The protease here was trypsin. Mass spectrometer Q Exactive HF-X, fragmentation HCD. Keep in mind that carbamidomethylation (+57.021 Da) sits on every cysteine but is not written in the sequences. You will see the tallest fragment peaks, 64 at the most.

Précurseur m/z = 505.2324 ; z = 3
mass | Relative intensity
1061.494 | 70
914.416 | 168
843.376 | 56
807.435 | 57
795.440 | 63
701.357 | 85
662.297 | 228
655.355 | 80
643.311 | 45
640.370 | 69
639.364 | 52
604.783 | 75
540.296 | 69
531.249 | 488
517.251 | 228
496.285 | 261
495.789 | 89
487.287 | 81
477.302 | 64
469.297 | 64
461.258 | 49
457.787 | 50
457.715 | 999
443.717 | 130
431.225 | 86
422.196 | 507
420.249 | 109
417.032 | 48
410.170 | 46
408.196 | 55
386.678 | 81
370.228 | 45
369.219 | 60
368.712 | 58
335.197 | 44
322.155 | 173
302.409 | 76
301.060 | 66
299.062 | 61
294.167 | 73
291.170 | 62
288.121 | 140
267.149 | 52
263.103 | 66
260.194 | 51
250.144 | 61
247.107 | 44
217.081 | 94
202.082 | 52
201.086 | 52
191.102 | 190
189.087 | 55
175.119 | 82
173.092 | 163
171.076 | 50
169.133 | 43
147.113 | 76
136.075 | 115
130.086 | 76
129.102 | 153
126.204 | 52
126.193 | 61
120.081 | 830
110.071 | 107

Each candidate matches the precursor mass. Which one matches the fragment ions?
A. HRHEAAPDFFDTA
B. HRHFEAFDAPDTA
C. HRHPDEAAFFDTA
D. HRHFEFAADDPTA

Answer: C, HRHPDEAAFFDTA. Matched b and y fragment ions: 9 for A, 5 for B, 14 for C and 4 for D.

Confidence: 99%
Annotation: 457.715 b8(2+), 120.081 immonium F, 422.196 b7(2+), 531.249 b9(2+), 662.297 b11(2+), 191.102 y2, 322.155 b5(2+), 914.416 b8, 173.092 y2-H2O, 288.121 y3-H2O, 110.071 immonium H, 217.081 internal DT, 431.225 b3, 386.678 b6(2+), 604.783 b10(2+), 294.167 b2, 1061.494 b9, 263.103 internal FD, 843.376 b7, 189.087 internal DT-CO, 201.086 internal EA, 410.170 internal FFD, 643.311 b5